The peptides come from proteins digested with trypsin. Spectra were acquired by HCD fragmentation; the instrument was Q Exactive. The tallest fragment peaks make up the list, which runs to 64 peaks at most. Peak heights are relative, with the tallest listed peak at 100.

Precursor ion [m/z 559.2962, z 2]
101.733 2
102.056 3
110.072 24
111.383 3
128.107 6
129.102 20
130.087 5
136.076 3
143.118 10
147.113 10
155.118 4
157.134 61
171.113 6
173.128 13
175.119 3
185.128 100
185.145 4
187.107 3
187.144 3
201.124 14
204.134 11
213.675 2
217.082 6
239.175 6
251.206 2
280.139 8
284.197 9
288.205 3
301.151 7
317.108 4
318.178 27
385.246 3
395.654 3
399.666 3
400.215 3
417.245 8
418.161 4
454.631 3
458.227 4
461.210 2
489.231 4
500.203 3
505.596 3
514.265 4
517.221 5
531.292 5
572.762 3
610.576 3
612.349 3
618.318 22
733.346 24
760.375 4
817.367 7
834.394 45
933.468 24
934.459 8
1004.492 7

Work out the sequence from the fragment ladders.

The precursor has m/z 559.2962 and charge 2+, which gives a neutral mass of 1116.578 Da.

y ladder, read from the C-terminal end, beginning with water plus a proton (19.018):
y1 147.113: +128.095 = K
y2 204.134: +57.021 = G
y3 318.178: +114.044 = N
y4 417.245: +99.067 = V
y5 531.292: +114.047 = N
y6 618.318: +87.026 = S
y7 733.346: +115.028 = D
y8 834.394: +101.048 = T
y9 933.468: +99.074 = V
y10 1004.492: +71.024 = A
From the last y ion to the intact peptide (MH+): 113.09 = L/I

Stepping through the b ions from the N-terminus, beginning from a proton (1.007):
b2 185.128: +184.121 = tentatively A + L/I, order unknown
b3 284.197: +99.069 = V
b4 385.246: +101.049 = T

The sequence assigned to this spectrum is LAVTDSNVNGK, and its computed mass is 1116.578 Da. The steps do not tell L from I, so the letters chosen there are not shown by the ladders.

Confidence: confident
Annotated peaks: y(1) 147.113 | y(2) 204.134 | y(3) 318.178 | y(4) 417.245 | y(5) 531.292 | y(6) 618.318 | y(7) 733.346 | y(8) 834.394 | y(9) 933.468 | y(10) 1004.492 | b(2) 185.128 | b(3) 284.197 | b(4) 385.246 | y(1)-H2O 129.102 | y(1)-NH3 130.087 | y(2)-NH3 187.107 | y(3)-NH3 301.151 | y(4)-NH3 400.215 | y(5)-NH3 514.265 | y(8)-NH3 817.367 | y(9)-H2O 2+ 458.227 | a(2) 157.134 | internal AV-CO 143.118 | internal AV 171.113 | internal VT-CO 173.128 | internal VT 201.124 | internal TD 217.082 | internal DSN 317.108